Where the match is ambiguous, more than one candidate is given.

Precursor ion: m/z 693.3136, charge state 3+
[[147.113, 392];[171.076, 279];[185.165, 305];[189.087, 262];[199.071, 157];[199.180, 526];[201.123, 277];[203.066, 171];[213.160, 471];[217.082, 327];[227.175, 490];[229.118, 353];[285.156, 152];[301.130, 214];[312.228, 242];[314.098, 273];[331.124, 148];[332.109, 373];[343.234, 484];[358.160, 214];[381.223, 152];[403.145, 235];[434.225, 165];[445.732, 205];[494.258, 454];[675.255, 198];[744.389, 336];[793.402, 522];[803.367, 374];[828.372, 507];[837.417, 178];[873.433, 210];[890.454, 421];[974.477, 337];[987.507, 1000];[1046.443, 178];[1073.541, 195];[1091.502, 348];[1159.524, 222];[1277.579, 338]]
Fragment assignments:
y1	147.113
y3	343.234
y7	744.389
y8	873.433
y10	1091.502
y11	1277.579
b2	217.082
b3	331.124
b2-H2O	199.071
b3-NH3	314.098
a2	189.087
internal NAV	285.156
internal EGES	403.145
Peptide: TDNAVYHWSMEGESQPVK
Reliability: good, 90%
Mods: none
Elemental formula: C90H132N24O31S
Calculated mass: 2076.9211 Da
Precursor error: -1.0 ppm
Matched intensity: 29%
Bond coverage: 8 of 17
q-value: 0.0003
Precursor neutral mass: 2076.919 Da

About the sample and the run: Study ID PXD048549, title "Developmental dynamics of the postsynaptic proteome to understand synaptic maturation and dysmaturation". The study's record names Callithrix jacchus and Mus musculus. The sample: health: normal; time: adult; extract: postsynaptic density fraction. The digesting enzyme was trypsin. Fragmentation by HCD; spectra measured on Q Exactive HF-X.